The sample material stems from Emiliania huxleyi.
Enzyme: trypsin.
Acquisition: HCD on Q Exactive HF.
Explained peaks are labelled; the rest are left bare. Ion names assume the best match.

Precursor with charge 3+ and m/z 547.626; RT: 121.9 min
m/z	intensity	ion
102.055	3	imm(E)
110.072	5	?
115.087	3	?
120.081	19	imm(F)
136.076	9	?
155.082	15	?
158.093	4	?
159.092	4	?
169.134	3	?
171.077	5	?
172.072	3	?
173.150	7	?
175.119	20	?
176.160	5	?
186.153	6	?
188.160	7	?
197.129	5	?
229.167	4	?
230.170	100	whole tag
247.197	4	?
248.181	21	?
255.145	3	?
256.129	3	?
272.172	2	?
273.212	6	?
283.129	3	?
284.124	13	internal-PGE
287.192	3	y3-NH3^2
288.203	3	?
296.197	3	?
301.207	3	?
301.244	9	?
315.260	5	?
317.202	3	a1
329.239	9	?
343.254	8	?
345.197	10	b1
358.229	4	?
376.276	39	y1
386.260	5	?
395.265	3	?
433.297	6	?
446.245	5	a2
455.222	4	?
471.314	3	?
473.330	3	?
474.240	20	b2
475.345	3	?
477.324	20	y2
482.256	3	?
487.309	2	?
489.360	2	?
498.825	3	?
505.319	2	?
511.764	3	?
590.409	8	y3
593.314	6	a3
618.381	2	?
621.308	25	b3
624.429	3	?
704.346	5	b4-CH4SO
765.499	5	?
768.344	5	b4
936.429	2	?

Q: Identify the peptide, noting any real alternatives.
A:
1) (+229.16)-DEFM(+15.99)PGELTK(+229.16), 0.99

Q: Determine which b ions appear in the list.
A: b1, b2, b3 and b4.

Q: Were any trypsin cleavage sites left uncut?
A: No site was missed.